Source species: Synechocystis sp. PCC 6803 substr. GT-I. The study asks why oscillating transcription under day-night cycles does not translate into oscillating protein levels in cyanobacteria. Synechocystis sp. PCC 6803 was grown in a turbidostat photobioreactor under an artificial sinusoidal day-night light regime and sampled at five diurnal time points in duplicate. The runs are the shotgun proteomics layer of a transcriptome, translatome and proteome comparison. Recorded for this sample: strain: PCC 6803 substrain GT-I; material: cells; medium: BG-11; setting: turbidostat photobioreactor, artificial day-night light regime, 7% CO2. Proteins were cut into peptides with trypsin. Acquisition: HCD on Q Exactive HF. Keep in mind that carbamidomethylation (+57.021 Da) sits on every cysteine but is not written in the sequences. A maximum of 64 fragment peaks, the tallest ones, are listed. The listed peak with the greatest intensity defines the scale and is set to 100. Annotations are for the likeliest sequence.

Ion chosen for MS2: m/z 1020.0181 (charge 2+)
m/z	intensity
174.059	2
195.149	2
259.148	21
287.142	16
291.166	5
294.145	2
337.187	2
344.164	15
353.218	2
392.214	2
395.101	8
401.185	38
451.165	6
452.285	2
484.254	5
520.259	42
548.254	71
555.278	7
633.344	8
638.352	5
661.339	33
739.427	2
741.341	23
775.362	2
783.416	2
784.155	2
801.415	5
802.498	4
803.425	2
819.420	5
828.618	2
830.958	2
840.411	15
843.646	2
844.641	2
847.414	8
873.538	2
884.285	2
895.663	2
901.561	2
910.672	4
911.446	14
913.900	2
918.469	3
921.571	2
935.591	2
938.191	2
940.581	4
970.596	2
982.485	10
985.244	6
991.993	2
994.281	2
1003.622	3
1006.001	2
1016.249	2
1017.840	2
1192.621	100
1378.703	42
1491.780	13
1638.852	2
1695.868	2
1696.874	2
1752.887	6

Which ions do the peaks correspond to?
| m/z | ion |
|---|---|
| 174.059 | b1 |
| 259.148 | a2 |
| 287.142 | b2 |
| 291.166 | y3 |
| 337.187 | b4-CH4SO |
| 344.164 | b3 |
| 353.218 | int. PLAA |
| 392.214 | y4 |
| 401.185 | b4 |
| 452.285 | int. PLAAV |
| 484.254 | b5-CH4SO |
| 520.259 | a5 |
| 548.254 | b5 |
| 555.278 | y5 |
| 633.344 | a6 |
| 661.339 | b6 |
| 741.341 | y7 |
| 783.416 | b7-CH4SO |
| 819.420 | a7 |
| 840.411 | y8 |
| 847.414 | b7 |
| 911.446 | y9 |
| 982.485 | y10 |
| 1192.621 | y12 |
| 1378.703 | y13 |
| 1491.780 | y14 |
| 1638.852 | y15 |
| 1695.868 | y16 |
| 1696.874 | y16 13C |
| 1752.887 | y17 |

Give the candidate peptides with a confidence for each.
* [+26.0157]-M[+15.9949]LGGFLWPLAAVGEYTSGK (90%)

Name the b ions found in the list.
b1, b2, b3, b4, b5, b6 and b7.

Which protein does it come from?
Photosystem I reaction center subunit III (psaF, P29256), residues 134 to 152.